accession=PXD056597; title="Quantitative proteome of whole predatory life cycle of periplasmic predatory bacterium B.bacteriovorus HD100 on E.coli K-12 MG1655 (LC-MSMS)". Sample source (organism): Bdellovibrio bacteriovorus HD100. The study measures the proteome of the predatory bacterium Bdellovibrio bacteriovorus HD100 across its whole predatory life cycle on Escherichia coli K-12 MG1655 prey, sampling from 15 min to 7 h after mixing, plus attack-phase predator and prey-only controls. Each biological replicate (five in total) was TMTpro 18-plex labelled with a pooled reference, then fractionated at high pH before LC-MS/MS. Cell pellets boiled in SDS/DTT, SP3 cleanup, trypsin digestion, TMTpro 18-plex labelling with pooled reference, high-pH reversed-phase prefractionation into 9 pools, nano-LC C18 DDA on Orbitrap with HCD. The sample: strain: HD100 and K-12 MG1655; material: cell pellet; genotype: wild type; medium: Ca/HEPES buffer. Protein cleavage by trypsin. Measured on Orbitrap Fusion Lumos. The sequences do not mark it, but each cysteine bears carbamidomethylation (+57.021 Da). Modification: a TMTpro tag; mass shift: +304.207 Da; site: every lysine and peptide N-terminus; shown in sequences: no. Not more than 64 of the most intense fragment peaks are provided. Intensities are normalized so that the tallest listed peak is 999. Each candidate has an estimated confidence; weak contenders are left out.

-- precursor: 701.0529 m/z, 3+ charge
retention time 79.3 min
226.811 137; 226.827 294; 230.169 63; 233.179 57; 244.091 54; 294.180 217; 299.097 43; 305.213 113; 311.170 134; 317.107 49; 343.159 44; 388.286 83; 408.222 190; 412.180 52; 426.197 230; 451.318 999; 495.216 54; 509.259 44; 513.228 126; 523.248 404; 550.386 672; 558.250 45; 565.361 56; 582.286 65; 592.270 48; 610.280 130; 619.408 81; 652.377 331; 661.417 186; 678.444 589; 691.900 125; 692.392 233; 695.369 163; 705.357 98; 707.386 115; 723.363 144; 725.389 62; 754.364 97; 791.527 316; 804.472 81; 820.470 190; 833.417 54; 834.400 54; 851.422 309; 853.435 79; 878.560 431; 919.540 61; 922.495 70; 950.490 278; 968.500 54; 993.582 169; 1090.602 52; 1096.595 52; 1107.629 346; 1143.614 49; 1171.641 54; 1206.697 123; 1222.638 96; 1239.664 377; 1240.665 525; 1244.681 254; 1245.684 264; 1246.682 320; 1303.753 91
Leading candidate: VTDSLVQDLTCNK
Reliability: confident
Molecular formula: C77[13C]14H155N19[15N]4O30S | Calculated mass: 2100.1382 Da | Precursor mass error: -0.6 ppm | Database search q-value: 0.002
Assigned peaks: 305.213 tag ion; 451.318 y1; 565.361 y2; 695.369 p-NH3^3; 707.386 b4; 725.389 y3; 820.470 b5; 919.540 b6; 922.495 y5-NH3